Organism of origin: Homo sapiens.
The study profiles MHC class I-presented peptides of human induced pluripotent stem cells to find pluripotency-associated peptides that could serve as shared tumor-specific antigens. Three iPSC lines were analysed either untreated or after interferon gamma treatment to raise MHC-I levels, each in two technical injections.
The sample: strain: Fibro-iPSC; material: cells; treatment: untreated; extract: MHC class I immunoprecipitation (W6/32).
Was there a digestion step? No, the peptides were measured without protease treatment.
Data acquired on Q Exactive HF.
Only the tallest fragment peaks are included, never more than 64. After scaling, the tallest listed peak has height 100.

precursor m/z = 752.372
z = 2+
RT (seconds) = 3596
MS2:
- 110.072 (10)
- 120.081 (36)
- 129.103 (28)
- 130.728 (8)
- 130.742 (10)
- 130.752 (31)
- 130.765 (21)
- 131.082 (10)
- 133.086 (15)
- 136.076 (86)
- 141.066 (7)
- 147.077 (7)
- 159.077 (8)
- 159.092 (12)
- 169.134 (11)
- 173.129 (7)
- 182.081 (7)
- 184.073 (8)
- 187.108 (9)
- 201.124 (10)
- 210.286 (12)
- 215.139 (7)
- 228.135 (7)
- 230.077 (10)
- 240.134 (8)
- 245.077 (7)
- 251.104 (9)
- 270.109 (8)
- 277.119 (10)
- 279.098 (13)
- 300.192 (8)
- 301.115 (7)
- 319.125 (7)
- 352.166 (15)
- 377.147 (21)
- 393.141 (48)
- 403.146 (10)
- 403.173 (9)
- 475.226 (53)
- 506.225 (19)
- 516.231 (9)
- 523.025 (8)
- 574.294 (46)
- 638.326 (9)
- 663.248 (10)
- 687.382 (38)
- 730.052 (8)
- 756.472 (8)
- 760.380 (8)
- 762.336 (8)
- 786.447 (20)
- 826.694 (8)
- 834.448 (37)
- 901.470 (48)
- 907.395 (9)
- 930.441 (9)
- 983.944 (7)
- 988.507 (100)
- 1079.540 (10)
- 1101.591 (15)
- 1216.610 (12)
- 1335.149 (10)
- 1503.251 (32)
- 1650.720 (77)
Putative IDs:
- GTEDLSDVLVRQGD (confident)
Modified residues: none
Explained intensity: 35%
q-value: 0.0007
Species: Homo sapiens
Neutral mass: 1502.729 Da
What each peak is:
| m/z | ion |
|---|---|
| 988.507 | y9+ |
| 475.226 | y4+ |
| 901.470 | y8+ |
| 574.294 | y5+ |
| 687.382 | y6+ |
| 786.447 | y7+ |
| 1101.591 | y10+ |
| 1216.610 | y11+ |
| 131.082 | a2+ |
| 403.146 | b4+ |
| 930.441 | b9+ |
| 516.231 | b5+ |
| 159.077 | b2+ |
| 270.109 | b3-H2O+ |
| 301.115 | y3-H2O+ |
| 319.125 | y3+ |
| 141.066 | b2-H2O+ |